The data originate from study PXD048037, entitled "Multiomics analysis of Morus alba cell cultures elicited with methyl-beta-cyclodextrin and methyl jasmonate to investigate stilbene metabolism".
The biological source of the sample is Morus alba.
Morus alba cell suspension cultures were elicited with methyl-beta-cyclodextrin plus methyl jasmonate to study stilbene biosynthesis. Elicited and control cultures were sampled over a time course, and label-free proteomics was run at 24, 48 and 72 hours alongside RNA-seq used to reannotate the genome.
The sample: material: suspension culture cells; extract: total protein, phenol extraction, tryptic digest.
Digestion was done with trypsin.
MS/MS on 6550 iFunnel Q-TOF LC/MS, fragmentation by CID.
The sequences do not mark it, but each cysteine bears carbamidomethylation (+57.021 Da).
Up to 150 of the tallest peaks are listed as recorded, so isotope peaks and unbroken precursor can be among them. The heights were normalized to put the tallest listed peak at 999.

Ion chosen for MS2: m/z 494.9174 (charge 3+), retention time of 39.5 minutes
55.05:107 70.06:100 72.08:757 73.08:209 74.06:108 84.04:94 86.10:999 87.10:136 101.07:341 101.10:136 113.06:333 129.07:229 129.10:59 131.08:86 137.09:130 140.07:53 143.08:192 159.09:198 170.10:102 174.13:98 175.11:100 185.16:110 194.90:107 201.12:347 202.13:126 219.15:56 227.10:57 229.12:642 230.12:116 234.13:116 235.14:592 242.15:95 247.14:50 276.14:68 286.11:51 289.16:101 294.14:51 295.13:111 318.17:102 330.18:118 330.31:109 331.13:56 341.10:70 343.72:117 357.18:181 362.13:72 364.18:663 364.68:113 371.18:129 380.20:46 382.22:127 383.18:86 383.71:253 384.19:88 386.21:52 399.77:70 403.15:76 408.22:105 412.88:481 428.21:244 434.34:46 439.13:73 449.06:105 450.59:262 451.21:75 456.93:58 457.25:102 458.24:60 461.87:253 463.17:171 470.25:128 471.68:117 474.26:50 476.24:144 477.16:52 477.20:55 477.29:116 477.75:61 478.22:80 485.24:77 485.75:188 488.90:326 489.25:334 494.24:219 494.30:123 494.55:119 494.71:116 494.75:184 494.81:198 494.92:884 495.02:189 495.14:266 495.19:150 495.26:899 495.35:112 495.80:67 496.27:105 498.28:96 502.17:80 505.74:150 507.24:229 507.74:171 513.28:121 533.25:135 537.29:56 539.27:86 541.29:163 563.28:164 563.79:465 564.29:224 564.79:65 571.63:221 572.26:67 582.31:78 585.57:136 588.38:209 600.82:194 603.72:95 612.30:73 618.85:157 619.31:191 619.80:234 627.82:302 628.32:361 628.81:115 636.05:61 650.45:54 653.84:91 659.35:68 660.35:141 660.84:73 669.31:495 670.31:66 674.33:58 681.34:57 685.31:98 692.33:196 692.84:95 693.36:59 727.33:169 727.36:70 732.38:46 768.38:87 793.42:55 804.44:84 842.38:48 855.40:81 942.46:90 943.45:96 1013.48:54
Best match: VEQLASSVGNWHR (confidence 0.90)
PTMs: none
Fragment matches: 72.08 (imm V), 84.04 (imm E-H2O), 86.10 (imm L/I), 87.10 (imm L/I 13C), 101.07 (imm Q), 159.09 (imm W), 175.11 (y1), 201.12 (a2), 202.13 (a2 13C), 229.12 (b2), 230.12 (b2 13C), 357.18 (b3), 428.21 (y7²⁺), 470.25 (b4), 489.25 (precursor-NH3³⁺), 507.24 (y9²⁺), 507.74 (y9²⁺ 13C), 541.29 (b5), 563.79 (y10²⁺), 564.29 (y10²⁺ 13C), 564.79 (y10²⁺ 13C2), 612.30 (y4), 619.31 (y11-NH3²⁺), 627.82 (y11²⁺), 628.32 (b6), 669.31 (y5), 670.31 (y5 13C), 692.33 (y12²⁺), 692.84 (y12²⁺ 13C), 768.38 (y6), 942.46 (y8), 1013.48 (y9)